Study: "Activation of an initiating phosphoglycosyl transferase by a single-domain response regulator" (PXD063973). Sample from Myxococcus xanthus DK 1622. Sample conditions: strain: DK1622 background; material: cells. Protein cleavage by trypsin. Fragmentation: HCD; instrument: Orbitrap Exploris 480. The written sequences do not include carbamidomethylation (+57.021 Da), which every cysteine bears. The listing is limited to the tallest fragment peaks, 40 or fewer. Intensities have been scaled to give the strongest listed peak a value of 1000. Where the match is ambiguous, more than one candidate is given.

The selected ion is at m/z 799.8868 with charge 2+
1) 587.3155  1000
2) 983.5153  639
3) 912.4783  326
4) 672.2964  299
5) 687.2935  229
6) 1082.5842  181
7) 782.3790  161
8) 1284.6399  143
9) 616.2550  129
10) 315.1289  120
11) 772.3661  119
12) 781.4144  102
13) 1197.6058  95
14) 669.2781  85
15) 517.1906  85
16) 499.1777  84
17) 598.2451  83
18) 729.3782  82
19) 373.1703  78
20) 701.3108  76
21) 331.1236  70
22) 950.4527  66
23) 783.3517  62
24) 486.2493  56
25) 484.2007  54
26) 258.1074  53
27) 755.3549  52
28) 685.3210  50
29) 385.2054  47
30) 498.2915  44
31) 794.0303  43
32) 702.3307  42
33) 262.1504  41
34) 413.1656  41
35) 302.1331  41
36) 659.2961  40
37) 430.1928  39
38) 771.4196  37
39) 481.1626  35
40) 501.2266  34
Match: GEQSDVAIPDPEVSR
Reliability: 0.99
Other candidates: nothing close
Chemical formula: C66H107N19O27; Error: +0.4 ppm; Matched intensity: 73%; Backbone bonds with an ion: 7 of 14; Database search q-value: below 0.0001; Protein's organism: Myxococcus xanthus; Precursor neutral mass: 1597.759 Da
Peak labels: int EQ (258.11); y2 (262.15); int SDV (302.13); b3 (315.13); int QSD (331.12); int SDVA (373.17); int QSDV (430.19); b5-18 (499.18); b5 (517.19); y5 (587.32); b6-18 (598.25); b6 (616.26); a7 (659.30); b7-18 (669.28); y6-17 (685.32); b7 (687.29); b8-17 (783.35); y8 (912.48); y9 (983.52); y10 (1082.58); y11 (1197.61); y12 (1284.64)